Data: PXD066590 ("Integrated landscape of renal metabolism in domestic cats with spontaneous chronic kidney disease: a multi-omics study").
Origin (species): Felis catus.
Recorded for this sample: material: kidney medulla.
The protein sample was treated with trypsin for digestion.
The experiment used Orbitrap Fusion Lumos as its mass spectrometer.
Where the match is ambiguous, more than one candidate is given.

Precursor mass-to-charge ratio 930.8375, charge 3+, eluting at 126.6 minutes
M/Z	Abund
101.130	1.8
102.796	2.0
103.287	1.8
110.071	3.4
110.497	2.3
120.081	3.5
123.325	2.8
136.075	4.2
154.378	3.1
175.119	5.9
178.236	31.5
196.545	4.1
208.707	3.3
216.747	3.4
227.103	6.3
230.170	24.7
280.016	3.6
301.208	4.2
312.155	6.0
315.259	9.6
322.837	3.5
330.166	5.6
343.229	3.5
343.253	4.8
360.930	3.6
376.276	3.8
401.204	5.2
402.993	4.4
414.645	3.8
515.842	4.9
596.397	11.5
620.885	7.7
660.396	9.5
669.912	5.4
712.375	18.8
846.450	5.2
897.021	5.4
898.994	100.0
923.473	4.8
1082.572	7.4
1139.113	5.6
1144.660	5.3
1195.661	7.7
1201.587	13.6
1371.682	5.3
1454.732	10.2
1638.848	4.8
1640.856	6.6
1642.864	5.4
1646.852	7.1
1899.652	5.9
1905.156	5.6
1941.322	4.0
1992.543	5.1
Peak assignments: 175.119 -> y1 | 230.170 -> whole tag | 312.155 -> b3-H2O | 330.166 -> b3 | 401.204 -> b4 | 712.375 -> y7 | 1082.572 -> y18(2+) | 1139.113 -> y19(2+) | 1144.660 -> b8 | 1195.661 -> y20(2+) | 1646.852 -> y16
Sequence: DTIALLC[Carbamidomethyl]K[TMT6plex]PEPELNAAIPSANPAR
ID confidence: strong, 90%
Could also be: none
Modifications: carbamidomethylation on C7 and a TMT 6/10/11-plex tag on K8 | Calculated mass: 2789.4949 Da | Precursor error: -1.5 ppm | Matched intensity: 23% | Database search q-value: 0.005 | Organism: Felis catus | Neutral mass: 2789.491 Da | Stretches of unproven order: D1-I3, C7-K8, P9-I17, P18-A23